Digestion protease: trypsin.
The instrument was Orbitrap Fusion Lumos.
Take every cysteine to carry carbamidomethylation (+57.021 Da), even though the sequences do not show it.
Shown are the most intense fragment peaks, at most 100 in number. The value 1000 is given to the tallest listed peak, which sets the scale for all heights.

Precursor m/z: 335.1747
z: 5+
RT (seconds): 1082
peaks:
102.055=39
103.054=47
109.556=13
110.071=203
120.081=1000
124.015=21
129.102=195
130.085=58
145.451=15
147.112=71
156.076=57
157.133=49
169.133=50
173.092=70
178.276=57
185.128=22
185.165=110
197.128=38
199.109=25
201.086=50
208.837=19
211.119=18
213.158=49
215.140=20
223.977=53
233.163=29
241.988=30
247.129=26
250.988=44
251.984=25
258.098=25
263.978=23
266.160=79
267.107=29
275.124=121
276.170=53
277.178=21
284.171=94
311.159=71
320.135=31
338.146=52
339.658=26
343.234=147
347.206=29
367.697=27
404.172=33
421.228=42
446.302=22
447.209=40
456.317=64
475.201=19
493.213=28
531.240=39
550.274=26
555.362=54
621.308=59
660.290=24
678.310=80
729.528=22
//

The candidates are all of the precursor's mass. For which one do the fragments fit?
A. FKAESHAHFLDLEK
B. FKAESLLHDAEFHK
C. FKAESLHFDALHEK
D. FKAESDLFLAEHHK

FKAESDLFLAEHHK (D). Matches among the b and y ions: 3 for A, 5 for B, 3 for C and 12 for D.

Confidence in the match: 0.99
Matched peaks: 147.112 [y1] | 284.171 [y2] | 421.228 [y3] | 211.119 [y3 2+] | 550.274 [y4] | 621.308 [y5] | 311.159 [y5 2+] | 367.697 [y6 2+] | 276.170 [b2] | 347.206 [b3] | 678.310 [b6] | 339.658 [b6 2+] | 129.102 [y1-H2O] | 130.085 [y1-NH3] | 266.160 [y2-H2O] | 660.290 [b6-H2O] | 157.133 [int(LA-CO)] | 173.092 [int(AE-CO)] | 185.128 [int(LA)] | 201.086 [int(AE)] | 247.129 [int(HH-CO)] | 267.107 [int(EH)] | 275.124 [int(HH)] | 320.135 [int(AEH-H2O)] | 338.146 [int(AEH)] | 475.201 [int(AEHH)] | 102.055 [imm(E)] | 110.071 [imm(H)] | 120.081 [imm(F)]